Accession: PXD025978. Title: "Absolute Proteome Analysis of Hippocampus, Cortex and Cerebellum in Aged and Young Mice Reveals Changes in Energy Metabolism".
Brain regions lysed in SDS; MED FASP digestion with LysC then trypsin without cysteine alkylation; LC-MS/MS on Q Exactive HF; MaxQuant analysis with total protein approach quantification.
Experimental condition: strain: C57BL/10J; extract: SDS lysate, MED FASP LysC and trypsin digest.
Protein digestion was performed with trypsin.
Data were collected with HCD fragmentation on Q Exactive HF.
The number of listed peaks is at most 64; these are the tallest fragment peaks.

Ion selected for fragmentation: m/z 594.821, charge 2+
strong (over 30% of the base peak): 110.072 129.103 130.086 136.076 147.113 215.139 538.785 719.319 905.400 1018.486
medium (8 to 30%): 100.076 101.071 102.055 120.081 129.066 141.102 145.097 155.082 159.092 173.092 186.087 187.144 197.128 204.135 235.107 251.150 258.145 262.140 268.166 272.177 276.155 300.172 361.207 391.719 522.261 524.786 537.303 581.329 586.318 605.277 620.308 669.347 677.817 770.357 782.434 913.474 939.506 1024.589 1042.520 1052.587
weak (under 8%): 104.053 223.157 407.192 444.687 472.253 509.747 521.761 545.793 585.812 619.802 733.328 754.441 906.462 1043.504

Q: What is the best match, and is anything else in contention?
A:
- DFIRHLMEK (prob. 90%)

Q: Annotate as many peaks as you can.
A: 147.113 y_1 | 276.155 y_2 | 407.192 y_3 | 537.303 y_8++ | 669.347 b_5 | 782.434 b_6 | 391.719 b_6++ | 913.474 b_7 | 1042.520 b_8 | 521.761 b_8++ | 129.103 y_1-H2O | 130.086 y_1-NH3 | 258.145 y_2-H2O | 235.107 a_2 | 754.441 a_6 | 585.812 precursor-H2O++ | 102.055 immonium E | 104.053 immonium M | 110.072 immonium H | 120.081 immonium F | 522.261 b_8++ iso1